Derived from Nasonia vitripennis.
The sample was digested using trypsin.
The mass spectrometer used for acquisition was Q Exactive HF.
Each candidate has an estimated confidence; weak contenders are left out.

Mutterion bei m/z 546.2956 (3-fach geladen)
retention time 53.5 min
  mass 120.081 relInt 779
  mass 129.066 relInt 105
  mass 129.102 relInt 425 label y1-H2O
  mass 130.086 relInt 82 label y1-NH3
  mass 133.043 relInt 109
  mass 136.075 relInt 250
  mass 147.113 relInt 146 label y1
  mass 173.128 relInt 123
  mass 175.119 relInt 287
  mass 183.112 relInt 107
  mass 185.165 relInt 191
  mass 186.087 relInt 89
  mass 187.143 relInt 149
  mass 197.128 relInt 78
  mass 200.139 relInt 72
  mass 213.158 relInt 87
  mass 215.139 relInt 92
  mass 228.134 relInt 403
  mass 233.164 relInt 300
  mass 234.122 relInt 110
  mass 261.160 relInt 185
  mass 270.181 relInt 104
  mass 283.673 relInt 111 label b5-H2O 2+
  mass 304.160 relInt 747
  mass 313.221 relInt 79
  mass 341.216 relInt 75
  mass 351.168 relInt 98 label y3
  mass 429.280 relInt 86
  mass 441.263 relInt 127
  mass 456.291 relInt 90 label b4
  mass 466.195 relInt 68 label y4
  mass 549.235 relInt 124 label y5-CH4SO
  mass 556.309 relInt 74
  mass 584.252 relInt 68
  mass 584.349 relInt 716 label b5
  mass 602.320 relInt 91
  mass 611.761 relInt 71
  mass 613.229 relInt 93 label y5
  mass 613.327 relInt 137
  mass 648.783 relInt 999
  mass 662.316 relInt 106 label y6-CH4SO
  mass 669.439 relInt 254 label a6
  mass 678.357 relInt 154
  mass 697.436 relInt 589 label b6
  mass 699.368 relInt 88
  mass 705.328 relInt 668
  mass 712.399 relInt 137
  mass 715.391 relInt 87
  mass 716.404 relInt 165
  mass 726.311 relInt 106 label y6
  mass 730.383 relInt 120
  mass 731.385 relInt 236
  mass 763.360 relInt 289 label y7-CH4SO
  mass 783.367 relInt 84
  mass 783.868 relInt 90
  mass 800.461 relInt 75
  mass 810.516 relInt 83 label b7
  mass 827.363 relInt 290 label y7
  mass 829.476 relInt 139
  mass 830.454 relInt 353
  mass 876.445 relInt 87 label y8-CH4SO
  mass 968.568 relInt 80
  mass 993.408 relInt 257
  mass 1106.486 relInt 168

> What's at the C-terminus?
Lysine (K)

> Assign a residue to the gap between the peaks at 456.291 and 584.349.
Spacing 128.058 -> glutamine (Q), residue mass 128.059.

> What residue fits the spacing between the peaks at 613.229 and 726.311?
The match is leucine or isoleucine (L/I): gap 113.082, residue mass 113.084.

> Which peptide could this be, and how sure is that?
RIVSQLLTLM[Oxidation]DGM[Oxidation]K (almost certain, 99%)